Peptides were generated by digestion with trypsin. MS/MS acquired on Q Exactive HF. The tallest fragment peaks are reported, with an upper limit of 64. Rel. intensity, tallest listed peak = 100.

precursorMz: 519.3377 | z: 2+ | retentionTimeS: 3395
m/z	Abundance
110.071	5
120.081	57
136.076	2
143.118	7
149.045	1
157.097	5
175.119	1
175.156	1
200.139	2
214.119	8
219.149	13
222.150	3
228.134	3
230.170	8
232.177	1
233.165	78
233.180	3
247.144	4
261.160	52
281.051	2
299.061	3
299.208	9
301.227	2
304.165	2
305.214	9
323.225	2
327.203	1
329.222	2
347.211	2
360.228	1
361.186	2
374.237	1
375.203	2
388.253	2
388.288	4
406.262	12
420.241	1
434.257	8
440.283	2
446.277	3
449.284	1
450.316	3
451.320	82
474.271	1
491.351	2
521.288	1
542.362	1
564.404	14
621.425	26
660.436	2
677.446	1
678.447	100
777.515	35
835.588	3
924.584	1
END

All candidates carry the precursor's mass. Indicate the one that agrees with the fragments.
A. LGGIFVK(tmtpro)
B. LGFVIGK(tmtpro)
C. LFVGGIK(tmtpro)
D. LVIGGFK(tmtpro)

Answer C: LFVGGIK(tmtpro). b and y ion matches: 3 for A, 3 for B, 9 for C and 3 for D.

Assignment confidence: fairly confident
Other candidates: IFVGGIK(tmtpro)	doubtful; LFVGGLK(tmtpro)	doubtful
Marked peaks for the first candidate: 678.447 = y4; 451.320 = y1; 233.165 = a2; 120.081 = imm(F); 261.160 = b2; 777.515 = y5; 621.425 = y3; 564.404 = y2; 219.149 = int. FV-CO; 305.214 = whole tag; 214.119 = int. VGG; 157.097 = int. VG; 247.144 = int. FV; 228.134 = int. GGI; 446.277 = a5; 304.165 = int. FVG; 660.436 = y4-H2O; 361.186 = int. FVGG; 327.203 = int. VGGI; 360.228 = b3; 924.584 = y6; 474.271 = b5